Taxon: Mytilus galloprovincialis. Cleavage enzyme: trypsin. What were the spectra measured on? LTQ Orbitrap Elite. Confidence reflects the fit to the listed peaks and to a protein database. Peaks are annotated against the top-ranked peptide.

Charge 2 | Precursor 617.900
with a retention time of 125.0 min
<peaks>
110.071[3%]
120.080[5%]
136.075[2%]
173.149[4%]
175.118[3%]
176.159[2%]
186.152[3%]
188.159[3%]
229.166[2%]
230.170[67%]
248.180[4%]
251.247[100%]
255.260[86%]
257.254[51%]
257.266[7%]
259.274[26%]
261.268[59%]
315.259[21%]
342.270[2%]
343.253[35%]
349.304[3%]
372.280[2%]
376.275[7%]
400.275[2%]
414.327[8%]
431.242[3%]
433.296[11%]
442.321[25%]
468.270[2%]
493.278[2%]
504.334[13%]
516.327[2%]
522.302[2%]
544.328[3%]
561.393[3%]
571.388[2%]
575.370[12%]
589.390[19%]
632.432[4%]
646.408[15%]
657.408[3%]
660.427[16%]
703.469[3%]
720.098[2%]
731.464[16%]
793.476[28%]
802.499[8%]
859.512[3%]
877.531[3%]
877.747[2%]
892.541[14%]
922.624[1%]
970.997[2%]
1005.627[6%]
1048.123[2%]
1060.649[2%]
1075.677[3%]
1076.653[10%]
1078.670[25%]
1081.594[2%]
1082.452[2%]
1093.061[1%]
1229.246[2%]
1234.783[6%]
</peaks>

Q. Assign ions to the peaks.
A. 376.275 = y1 +K(tmt) | 433.296 = y2 +G | 504.334 = y3 +A | 575.370 = y4 +A | 646.408 = y5 +A | 793.476 = y6 +F | 892.541 = y7 +V | 343.253 = b1 +(tmt)-L | 442.321 = b2 +V | 589.390 = b3 +F | 660.427 = b4 +A | 731.464 = b5 +A | 802.499 = b6 +A | 315.259 = a1 | 414.327 = a2 | 561.393 = a3 | 632.432 = a4 | 703.469 = a5 | 1234.783 = p | 120.080 = imm(F) | 230.170 = cleaved tag

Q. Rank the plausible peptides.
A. (tmt)-LVFAAAGK(tmt)
P(correct): 0.99
Could also be: none close